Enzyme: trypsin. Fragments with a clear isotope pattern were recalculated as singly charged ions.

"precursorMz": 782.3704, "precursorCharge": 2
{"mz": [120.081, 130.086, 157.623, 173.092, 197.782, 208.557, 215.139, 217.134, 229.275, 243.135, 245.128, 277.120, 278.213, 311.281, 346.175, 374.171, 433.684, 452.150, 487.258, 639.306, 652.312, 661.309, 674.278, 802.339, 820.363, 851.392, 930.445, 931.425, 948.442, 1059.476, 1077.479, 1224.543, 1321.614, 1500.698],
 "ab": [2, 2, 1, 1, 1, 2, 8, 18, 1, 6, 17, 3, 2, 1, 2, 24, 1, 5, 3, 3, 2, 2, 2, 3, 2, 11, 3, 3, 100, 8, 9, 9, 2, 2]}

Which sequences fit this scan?
LEPFEPPDNSYQK (0.99)

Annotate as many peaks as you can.
mz,ion
948.442,y(8)
374.171,EPF internal
217.134,PF-CO internal
245.128,PF internal
851.392,y(7)
1077.479,y(9)
1224.543,y(10)
1059.476,y(9)-H2O
215.139,a(2)
243.135,b(2)
277.120,FE internal
931.425,y(8)-NH3
930.445,y(8)-H2O
487.258,b(4)
639.306,y(5)
1321.614,y(11)
661.309,y(11)++
652.312,y(11)-H2O++
674.278,PPDNSY internal
120.081,F immonium
130.086,y(1)-NH3

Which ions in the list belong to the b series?
b2 and b4.

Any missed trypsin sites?
None were missed.

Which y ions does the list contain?
y5, y7, y8, y9, y10 and y11.